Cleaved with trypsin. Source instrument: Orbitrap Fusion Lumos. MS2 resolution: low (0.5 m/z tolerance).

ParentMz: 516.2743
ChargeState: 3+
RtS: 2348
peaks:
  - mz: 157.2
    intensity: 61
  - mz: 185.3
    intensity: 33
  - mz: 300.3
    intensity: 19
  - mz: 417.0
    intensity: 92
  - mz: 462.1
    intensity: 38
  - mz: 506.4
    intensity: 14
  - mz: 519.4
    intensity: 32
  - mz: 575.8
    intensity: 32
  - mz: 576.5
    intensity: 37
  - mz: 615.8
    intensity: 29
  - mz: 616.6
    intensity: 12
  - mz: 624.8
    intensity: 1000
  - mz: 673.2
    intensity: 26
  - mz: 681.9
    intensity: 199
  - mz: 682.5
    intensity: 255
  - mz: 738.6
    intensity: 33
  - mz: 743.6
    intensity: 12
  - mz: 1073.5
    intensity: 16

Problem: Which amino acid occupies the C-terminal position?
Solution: R = arginine.

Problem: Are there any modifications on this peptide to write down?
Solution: No, nothing to report.

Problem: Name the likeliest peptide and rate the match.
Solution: ALDPLDRMEAFLR
How sure: 99%
Alternatives: none

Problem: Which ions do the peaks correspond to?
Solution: 624.8: y10^2, 681.9: y11^2, 417.0: y10^3, 462.1: y7^2, 738.6: y12^2, 185.3: b2, 575.8: y9^2, 519.4: y8^2, 673.2: y11-18^2, 300.3: b3, 506.4: y4